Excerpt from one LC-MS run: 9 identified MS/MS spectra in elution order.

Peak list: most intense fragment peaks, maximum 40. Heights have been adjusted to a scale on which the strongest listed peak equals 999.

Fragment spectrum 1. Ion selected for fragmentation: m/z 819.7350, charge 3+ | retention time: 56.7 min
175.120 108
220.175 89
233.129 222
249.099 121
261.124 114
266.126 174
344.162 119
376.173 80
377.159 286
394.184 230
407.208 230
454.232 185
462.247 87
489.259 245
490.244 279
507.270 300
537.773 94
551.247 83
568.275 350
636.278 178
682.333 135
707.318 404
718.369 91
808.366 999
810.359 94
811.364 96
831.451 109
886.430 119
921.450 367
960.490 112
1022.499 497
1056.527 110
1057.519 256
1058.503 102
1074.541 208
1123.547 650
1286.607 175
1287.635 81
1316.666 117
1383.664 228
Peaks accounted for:
- y(1) +R, 175.120
- y(3) +MT, 407.208
- y(5) +ND, 636.278
- y(6) +A, 707.318
- y(7) +T, 808.366
- y(8) +L, 921.450
- y(9) +T, 1022.499
- y(10) +T, 1123.547
- y(11) +Y, 1286.607
- y(12) +P, 1383.664
- b(2) +QH, 266.126
- b(3) +Q, 394.184
- b(4) +I, 507.270
- b(7) +PGG, 718.369
- b(8) +L, 831.451
- b(9) +E, 960.490
- b(10) +N, 1074.541
- b(10)²⁺, 537.773
- b(2)-NH3, 249.099
- b(3)-H2O, 376.173
- b(3)-NH3, 377.159
- b(4)-H2O, 489.259
- b(4)-NH3, 490.244
- b(10)-H2O, 1056.527
- b(10)-NH3, 1057.519
- int PY-CO, 233.129
- int PY, 261.124
- int LENP, 454.232
- int PGGLEN, 568.275
Possible sequences:
  QHQIPGGLENPYTTLTANDMTR | 0.99
Calculated monoisotopic mass: 2456.1754 Da
Precursor error: +3.2 ppm
Explained intensity: 87%

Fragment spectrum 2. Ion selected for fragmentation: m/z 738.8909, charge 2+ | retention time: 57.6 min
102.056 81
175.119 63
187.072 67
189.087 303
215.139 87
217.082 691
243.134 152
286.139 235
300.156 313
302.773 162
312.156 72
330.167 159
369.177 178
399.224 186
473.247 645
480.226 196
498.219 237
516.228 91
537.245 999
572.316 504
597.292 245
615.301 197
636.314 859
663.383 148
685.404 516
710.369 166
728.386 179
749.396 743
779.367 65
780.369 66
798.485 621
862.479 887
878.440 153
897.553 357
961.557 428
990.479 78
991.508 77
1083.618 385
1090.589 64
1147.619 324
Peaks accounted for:
- y(1) +R, 175.119
- y(4) +GM(ox)T, 480.226
- y(5) +G, 537.245
- y(6) +V, 636.314
- y(7) +L, 749.396
- y(8) +L, 862.479
- y(9) +V, 961.557
- y(10) +E, 1090.589
- y(11) +G, 1147.619
- b(2) +SE, 217.082
- b(3) +I, 330.167
- b(5) +GE, 516.228
- b(6) +V, 615.301
- b(7) +L, 728.386
- y(5)-CH4SO, 473.247
- y(6)-CH4SO, 572.316
- y(7)-CH4SO, 685.404
- y(8)-CH4SO, 798.485
- y(9)-CH4SO, 897.553
- y(11)-CH4SO, 1083.618
- b(3)-H2O, 312.156
- b(4)-H2O, 369.177
- b(5)-H2O, 498.219
- b(6)-H2O, 597.292
- b(7)-H2O, 710.369
- a(2), 189.087
- int GE, 187.072
- int EI-CO, 215.139
- int EI, 243.134
- int GEV, 286.139
- int IGEV, 399.224
- immonium E, 102.056
Possible sequences:
  SEIGEVLLVGGM(ox)TR | 0.99
Calculated monoisotopic mass: 1475.7654 Da
Precursor error: +1.3 ppm
Explained intensity: 91%
Further peaks fit a co-eluting peptide: LGEHNIDVLEGNEQFINAAK (3+, m/z 737.71): b(3) 300.156, y(6) 663.383, b(7) 779.367, b(8) 878.440

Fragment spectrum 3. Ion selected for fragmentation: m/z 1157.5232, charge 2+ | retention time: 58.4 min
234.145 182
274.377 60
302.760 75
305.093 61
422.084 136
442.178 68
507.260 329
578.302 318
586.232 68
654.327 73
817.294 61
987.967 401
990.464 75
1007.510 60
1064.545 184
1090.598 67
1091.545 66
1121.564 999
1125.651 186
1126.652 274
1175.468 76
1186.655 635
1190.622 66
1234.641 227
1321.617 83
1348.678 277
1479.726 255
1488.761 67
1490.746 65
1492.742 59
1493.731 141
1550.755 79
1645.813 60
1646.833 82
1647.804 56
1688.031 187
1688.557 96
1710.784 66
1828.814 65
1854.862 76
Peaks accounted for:
- y(2) +SK, 234.145
- y(4) +C(cam)I, 507.260
- y(5) +A, 578.302
- y(9), 1007.510
- y(10) +G, 1064.545
- y(11) +G, 1121.564
- y(12) +I, 1234.641
- y(13) +N, 1348.678
- y(14) +M, 1479.726
- y(15) +A, 1550.755
- y(16) +C(cam), 1710.784
- y(18) +GS, 1854.862
- b(4)-H2O, 442.178
- b(6)-H2O, 586.232
- b(8)-H2O, 817.294
- b(11)-H2O, 1175.468
- int C(cam)GS, 305.093
Possible sequences:
  EGIC(cam)GSC(cam)AMNIGGTNTLAC(cam)ISK | 0.99
Calculated monoisotopic mass: 2313.0222 Da
Precursor error: +4.2 ppm
Explained intensity: 52%

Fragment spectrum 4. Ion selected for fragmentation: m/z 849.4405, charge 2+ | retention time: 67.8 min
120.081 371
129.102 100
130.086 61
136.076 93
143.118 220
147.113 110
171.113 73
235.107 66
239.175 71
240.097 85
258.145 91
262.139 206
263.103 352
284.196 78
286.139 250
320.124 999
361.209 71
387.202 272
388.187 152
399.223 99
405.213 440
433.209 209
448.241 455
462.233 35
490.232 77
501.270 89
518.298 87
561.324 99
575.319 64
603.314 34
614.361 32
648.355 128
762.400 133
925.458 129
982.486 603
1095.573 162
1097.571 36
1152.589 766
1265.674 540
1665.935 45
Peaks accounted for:
- y(1) +K, 147.113
- y(2) +D, 262.139
- y(3) +V, 361.209
- y(4) +S, 448.241
- y(5) +I, 561.324
- y(6) +S, 648.355
- y(7) +N, 762.400
- y(8) +Y, 925.458
- y(9) +G, 982.486
- y(10) +L, 1095.573
- y(11) +G, 1152.589
- y(12) +L, 1265.674
- b(2) +FD, 263.103
- b(3) +G, 320.124
- b(4) +I, 433.209
- b(6) +LG, 603.314
- y(1)-H2O, 129.102
- y(1)-NH3, 130.086
- a(2), 235.107
- a(4), 405.213
- a(6), 575.319
- int GI-CO, 143.118
- int GI, 171.113
- int GIL, 284.196
- int DGI, 286.139
- int DGIL, 399.223
- immonium F, 120.081
- immonium Y, 136.076
Possible sequences:
  FDGILGLGYNSISVDK | 0.99
Calculated monoisotopic mass: 1696.8672 Da
Precursor error: -0.4 ppm
Explained intensity: 87%

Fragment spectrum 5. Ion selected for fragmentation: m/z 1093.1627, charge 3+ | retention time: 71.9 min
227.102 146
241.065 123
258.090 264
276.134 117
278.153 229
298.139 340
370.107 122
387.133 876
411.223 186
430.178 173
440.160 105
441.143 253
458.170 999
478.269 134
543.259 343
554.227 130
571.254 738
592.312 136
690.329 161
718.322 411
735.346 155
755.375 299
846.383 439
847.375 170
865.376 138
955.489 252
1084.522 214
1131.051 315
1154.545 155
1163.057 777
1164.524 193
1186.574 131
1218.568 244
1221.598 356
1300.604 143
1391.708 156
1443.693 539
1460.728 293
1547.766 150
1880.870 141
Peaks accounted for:
- y(2) +MK, 278.153
- y(4) +SI, 478.269
- y(5) +N, 592.312
- y(6) +Y, 755.375
- y(8) +TV, 955.489
- y(10) +HE, 1221.598
- y(12) +GI, 1391.708
- b(2) +C(cam)P, 258.090
- b(3) +E, 387.133
Possible sequences:
  C(cam)PESLFQPSFLGM(ox)ESC(cam)GIHETVYNSIMK | 0.90
Calculated monoisotopic mass: 3276.4600 Da
Precursor error: +1.9 ppm
Explained intensity: 24%

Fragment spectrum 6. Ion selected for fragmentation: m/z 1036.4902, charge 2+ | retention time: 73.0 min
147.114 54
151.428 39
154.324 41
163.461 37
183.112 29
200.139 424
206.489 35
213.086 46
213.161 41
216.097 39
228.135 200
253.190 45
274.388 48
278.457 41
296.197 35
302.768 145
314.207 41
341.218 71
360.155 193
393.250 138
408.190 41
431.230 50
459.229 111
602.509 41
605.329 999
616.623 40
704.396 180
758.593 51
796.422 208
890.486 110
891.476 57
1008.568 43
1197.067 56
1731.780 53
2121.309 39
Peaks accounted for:
- y(1) +K, 147.114
- y(3) +FV, 393.250
- y(5) +PD, 605.329
- y(6) +V, 704.396
- y(7) +W, 890.486
- y(14), 1731.780
- b(2) +NL, 228.135
- b(3) +L, 341.218
- a(2), 200.139
- int PD, 213.086
- int SQ, 216.097
- int PDF, 360.155
Possible sequences:
  NLLDC(cam)SSQTYWVPDFVK | 0.90
Calculated monoisotopic mass: 2070.9721 Da
Precursor error: -3.0 ppm
Explained intensity: 66%

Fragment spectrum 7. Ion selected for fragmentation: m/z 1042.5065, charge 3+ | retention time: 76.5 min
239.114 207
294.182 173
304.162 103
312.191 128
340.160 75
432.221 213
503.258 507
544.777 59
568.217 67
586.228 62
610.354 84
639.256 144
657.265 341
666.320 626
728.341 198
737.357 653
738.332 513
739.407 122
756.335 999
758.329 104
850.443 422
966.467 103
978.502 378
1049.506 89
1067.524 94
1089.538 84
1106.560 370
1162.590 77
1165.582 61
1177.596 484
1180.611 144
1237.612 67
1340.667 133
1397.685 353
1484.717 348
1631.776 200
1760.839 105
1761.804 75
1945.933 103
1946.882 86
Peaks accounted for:
- y(2) +ER, 304.162
- y(3) +Q, 432.221
- y(4) +A, 503.258
- y(5) +Y, 666.320
- y(6) +A, 737.357
- y(7) +L, 850.443
- y(8) +Q, 978.502
- y(9) +Q, 1106.560
- y(10) +A, 1177.596
- y(11) +Y, 1340.667
- y(12) +G, 1397.685
- y(13) +S, 1484.717
- y(14) +F, 1631.776
- y(15) +E, 1760.839
- b(2) +TH, 239.114
- b(3) +T, 340.160
- b(5) +MD, 586.228
- b(6) +A, 657.265
- b(7) +V, 756.335
- b(9) +PL, 966.467
- b(10) +T, 1067.524
- b(11) +L, 1180.611
- b(12) +G, 1237.612
- y(9)-NH3, 1089.538
- y(9)-H2O²⁺, 544.777
- b(5)-H2O, 568.217
- b(6)-H2O, 639.256
- b(7)-H2O, 738.332
- b(10)-H2O, 1049.506
- b(11)-H2O, 1162.590
- a(7), 728.341
- int PLT-H2O, 294.182
- int PLT, 312.191
- int PLTLGQ, 610.354
Possible sequences:
  THTMDAVPLTLGQEFSGYAQQLAYAQER | 0.99
Calculated monoisotopic mass: 3124.4924 Da
Precursor error: +1.7 ppm
Explained intensity: 94%

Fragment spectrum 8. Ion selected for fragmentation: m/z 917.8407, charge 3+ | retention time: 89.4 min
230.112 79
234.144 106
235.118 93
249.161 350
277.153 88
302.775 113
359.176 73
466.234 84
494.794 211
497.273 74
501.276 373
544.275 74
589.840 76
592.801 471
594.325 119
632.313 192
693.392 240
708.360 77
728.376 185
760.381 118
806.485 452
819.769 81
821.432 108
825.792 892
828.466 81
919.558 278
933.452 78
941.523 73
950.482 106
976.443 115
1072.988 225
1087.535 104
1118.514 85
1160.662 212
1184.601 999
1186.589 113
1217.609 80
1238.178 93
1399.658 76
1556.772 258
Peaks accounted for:
- y(2) +SK, 234.144
- y(4) +MT, 466.234
- y(6) +LE, 708.360
- y(7) +I, 821.432
- y(8) +E, 950.482
- y(9) +H, 1087.535
- y(9)²⁺, 544.275
- y(10) +P, 1184.601
- y(10)²⁺, 592.801
- y(14), 1556.772
- y(17)²⁺ +VLI, 941.523
- y(23)²⁺, 1238.178
- y(23)³⁺, 825.792
- b(2) +YL, 277.153
- y(8)-NH3, 933.452
- a(2), 249.161
- int PATQV, 497.273
- int PPATQV, 594.325
Possible sequences:
  YLPPATQVVLISATLPHEILEMTSK | 0.90
Calculated monoisotopic mass: 2750.4928 Da
Precursor error: +2.7 ppm
Explained intensity: 54%

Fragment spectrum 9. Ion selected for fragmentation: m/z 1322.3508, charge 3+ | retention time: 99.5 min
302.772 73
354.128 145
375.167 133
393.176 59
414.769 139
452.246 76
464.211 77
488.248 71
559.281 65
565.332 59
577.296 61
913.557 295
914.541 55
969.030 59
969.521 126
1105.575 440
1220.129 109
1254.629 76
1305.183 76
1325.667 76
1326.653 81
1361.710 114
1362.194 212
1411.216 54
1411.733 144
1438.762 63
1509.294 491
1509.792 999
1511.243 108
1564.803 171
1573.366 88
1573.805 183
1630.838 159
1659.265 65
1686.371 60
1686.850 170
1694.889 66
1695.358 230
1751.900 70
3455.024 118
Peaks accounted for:
- y(9), 913.557
- y(17)²⁺, 969.030
- y(20)²⁺ +GTD, 1105.575
- y(25)²⁺, 1361.710
- y(26)²⁺ +V, 1411.216
- y(28)²⁺ +PV, 1509.294
- y(30)²⁺ +DQ, 1630.838
- y(31)²⁺ +Q, 1694.889
- b(4), 393.176
- b(5) +A, 464.211
- b(6) +L, 577.296
- y(29)-NH3²⁺, 1564.803
- y(31)-NH3²⁺, 1686.371
- b(4)-H2O, 375.167
- b(6)-H2O, 559.281
- b(15)-H2O, 1509.792
Possible sequences:
  ASAYALQDQPVVNAVIDGTDIVYRDYVDISVAVATPR | 0.90
Calculated monoisotopic mass: 3964.0218 Da
Precursor error: +2.2 ppm
Explained intensity: 56%

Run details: Sample species: Drosophila melanogaster. The study examines how the CELF family RNA-binding protein Bruno 1 (Bru1) controls myofibril assembly, growth and maturation and a developmental splicing transition in Drosophila indirect flight muscle. Whole-proteome label-free mass spectrometry compared control (w1118) and bru1 mutant (bru1M2) flight muscle at 72 h after puparium formation and in 1-day adults, with 4 biological replicates per genotype, alongside mRNA-Seq. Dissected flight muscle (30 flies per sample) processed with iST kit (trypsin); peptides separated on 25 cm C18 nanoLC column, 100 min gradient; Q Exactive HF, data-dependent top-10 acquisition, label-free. The sample: material: flight muscle. Digestion protease: trypsin. Spectra were acquired by HCD fragmentation; the instrument was Q Exactive HF.